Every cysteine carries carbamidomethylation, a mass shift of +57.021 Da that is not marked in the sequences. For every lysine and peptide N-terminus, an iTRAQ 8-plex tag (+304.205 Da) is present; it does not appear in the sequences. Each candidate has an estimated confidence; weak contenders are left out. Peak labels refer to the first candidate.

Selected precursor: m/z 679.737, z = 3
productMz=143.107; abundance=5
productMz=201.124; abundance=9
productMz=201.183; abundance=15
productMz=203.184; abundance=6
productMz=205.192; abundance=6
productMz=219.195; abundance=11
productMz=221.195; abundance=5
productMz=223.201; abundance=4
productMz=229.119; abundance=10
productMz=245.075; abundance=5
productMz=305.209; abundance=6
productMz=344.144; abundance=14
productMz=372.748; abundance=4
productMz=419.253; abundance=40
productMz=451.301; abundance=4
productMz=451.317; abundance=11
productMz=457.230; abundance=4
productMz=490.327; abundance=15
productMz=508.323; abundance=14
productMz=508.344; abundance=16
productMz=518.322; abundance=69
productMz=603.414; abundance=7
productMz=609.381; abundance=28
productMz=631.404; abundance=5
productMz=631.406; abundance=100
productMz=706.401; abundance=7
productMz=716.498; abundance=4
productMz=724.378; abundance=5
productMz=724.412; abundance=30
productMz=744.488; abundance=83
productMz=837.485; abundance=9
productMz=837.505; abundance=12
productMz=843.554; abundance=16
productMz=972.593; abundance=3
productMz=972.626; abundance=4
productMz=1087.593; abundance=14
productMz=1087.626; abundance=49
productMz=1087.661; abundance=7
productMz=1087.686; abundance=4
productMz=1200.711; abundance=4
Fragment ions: {"internal VE-CO": 201.12, "internal VE": 229.12, "internal ED": 245.08, "whole tag": 305.21, "internal VED": 344.14, "b1": 419.25, "y1": 451.32, "internal IVED": 457.23, "a2": 490.33, "y2": 508.34, "b2": 518.32, "a3": 603.41, "y3": 609.38, "b3": 631.41, "y4-H2O": 706.40, "a4": 716.50, "y4": 724.41, "b4": 744.49, "y5": 837.51, "b5": 843.55, "b6": 972.59, "b7": 1087.63, "b8": 1200.71}
Ranked matches:
1. NVLIVEDIIDTGK (99%)
Mods: only the fixed ones
Formula: C77[13C]14H157N21[15N]2O28
Explained intensity: 81%
Bond coverage: 12 of 12
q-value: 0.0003
Measured neutral mass: 2036.189 Da

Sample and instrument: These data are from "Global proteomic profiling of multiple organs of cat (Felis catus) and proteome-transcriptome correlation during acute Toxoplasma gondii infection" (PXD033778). Species of origin: Felis catus. Conditions of this sample: time: 7 days post-infection. Cleavage enzyme: trypsin. The measurements were made on TripleTOF 5600.